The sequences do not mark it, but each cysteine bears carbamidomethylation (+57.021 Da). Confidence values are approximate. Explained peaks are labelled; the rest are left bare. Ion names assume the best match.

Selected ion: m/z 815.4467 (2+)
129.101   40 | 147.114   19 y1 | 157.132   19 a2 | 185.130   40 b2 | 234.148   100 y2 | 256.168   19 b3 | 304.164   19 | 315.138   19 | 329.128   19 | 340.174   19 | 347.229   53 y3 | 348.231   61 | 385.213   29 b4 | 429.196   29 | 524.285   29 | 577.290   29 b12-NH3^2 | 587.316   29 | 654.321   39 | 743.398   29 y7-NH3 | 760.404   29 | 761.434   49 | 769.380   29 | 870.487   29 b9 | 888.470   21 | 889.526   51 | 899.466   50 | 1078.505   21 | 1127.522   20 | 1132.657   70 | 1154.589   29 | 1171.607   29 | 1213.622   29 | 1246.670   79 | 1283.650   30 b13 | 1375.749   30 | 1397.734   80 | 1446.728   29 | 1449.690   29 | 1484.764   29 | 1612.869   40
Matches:
1. ALAENSGVKGNELISK (90%)
PTMs: none
Molecular formula: C69H120N20O25
Monoisotopic mass: 1628.8733 Da
Bonds covered: 7 of 15

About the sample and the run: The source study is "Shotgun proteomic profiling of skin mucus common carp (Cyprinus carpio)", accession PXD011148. The sample is from Cyprinus carpio. Sample details: material: skin mucus; treatment: Ichthyophthirius multifiliis exposure by cohabitation; time: 9 days post-exposure; group: exposed 9 days. Protein digestion was performed with trypsin. Acquisition was done on TripleTOF 5600.